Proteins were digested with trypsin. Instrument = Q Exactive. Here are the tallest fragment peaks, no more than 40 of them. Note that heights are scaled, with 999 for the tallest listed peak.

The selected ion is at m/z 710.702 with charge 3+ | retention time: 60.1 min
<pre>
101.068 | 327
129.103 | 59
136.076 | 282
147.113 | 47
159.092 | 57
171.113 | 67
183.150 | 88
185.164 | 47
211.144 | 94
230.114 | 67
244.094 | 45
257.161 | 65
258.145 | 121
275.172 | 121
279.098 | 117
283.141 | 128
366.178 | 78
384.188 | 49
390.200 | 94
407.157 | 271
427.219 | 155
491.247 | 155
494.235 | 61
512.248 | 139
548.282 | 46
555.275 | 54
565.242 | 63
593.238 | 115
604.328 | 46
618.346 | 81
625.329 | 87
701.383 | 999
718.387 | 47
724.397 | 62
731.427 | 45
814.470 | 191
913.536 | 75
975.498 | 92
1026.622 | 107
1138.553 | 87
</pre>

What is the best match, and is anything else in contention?
YDQWPGQTQIVIPLTDQK
How sure: 99%
Could also be: none

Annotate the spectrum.
y1 = 147.113, y2 = 275.172, y3 = 390.200, y4 = 491.247, y5 = 604.328, y6 = 701.383, y7 = 814.470, y8 = 913.536, y9 = 1026.622, b2 = 279.098, b3 = 407.157, b4 = 593.238, y1-H2O = 129.103, y2-H2O = 257.161, y2-NH3 = 258.145, y17-NH3++ = 975.498, a4 = 565.242, int(IP-CO) = 183.150, int(IP) = 211.144, int(QT) = 230.114, int(DQ) = 244.094, int(PGQ) = 283.141, int(PGQT) = 384.188, int(PLTD) = 427.219, int(PGQTQ) = 512.248, int(PLTDQ) = 555.275, int(PGQTQI) = 625.329, imm(Y) = 136.076, imm(W) = 159.092

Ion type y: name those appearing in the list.
y1, y2, y3, y4, y5, y6, y7, y8 and y9.

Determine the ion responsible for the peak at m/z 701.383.
It is y6 at m/z 701.383: the last 6 residues (PLTDQK), charge 1+.

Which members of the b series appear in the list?
b2, b3 and b4.